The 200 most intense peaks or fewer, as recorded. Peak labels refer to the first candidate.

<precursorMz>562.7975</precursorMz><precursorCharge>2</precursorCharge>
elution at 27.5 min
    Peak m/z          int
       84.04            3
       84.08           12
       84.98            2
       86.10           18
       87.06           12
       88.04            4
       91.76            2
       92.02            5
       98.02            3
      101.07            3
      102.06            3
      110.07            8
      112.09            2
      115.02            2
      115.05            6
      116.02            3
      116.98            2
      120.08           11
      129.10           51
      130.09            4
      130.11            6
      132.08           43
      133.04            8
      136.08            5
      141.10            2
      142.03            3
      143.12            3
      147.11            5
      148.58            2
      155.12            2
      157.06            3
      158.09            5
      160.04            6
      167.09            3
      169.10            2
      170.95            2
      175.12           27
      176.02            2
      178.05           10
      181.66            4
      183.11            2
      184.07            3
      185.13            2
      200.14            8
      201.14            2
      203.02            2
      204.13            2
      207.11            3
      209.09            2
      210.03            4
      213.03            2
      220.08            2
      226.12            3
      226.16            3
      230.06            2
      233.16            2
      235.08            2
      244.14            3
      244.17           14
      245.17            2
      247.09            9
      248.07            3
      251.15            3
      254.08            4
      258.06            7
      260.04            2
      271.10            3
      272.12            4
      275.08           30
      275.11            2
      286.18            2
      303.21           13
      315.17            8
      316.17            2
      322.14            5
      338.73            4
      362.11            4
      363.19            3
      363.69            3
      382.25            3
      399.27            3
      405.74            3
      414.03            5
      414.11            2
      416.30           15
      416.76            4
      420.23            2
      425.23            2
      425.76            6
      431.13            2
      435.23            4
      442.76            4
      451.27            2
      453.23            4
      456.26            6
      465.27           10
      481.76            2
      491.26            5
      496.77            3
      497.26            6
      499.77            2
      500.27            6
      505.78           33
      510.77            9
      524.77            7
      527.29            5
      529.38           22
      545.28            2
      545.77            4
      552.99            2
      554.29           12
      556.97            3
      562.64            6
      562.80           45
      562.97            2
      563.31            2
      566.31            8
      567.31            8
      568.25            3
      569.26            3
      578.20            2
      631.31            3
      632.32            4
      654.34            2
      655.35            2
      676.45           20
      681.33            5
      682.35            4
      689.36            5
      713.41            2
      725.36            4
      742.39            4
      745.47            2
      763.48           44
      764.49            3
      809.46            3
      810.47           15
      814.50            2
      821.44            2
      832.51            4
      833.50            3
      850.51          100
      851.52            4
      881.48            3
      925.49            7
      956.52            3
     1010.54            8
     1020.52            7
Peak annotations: 84.08 = Imm-K-NH3, 86.10 = Imm-L/I, 87.06 = a1, 112.09 = Imm-R-NH3, 120.08 = Imm-F, 133.04 = Imm-C(cam), 158.09 = y1-NH3, 175.12 = y1, 230.06 = C[Carbamidomethyl]S-H2O internal, 247.09 = a2, 248.07 = C[Carbamidomethyl]S internal, 258.06 = b2-NH3, 275.08 = b2, 303.21 = y2, 322.14 = SSF internal, 338.73 = y5++, 362.11 = b3, 382.25 = y6++, 399.27 = y3-NH3, 416.30 = y3, 416.76 = y7-H2O++, 425.76 = y7++, 431.13 = b4-H2O, 435.23 = SSFL internal, 496.77 = y8-H2O++, 497.26 = y8-NH3++, 505.78 = y8++, 529.38 = y4, 554.29 = p-NH3++, 562.80 = p++, 563.31 = p++ M+1, 578.20 = b5-H2O, 676.45 = y5, 745.47 = y6-H2O, 763.48 = y6, 764.49 = y6 M+1, 832.51 = y7-H2O, 833.50 = y7-NH3, 850.51 = y7, 851.52 = y7 M+1, 1010.54 = y8
Best candidate: NC[Carbamidomethyl]SSFLIKR
Reliability: almost certain
Calculated mass: 1123.5808 Da | Error: -0.3 ppm | Bond coverage: 8 of 8 | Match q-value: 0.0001 | Protein match: Large ribosomal subunit protein eL28 (Rpl28, P41105) | Protein positions: 12-20 | Protein's organism: Mus musculus | Measured neutral mass: 1123.580 Da

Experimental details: The sample analysed here came from Mus musculus. Experimental condition: material: keratinocytes; genotype: Cre-inducible TurboID-MAP3K1 transgenic. The peptides come from proteins digested with trypsin. The spectra come from Orbitrap Eclipse, and fragmentation was by HCD.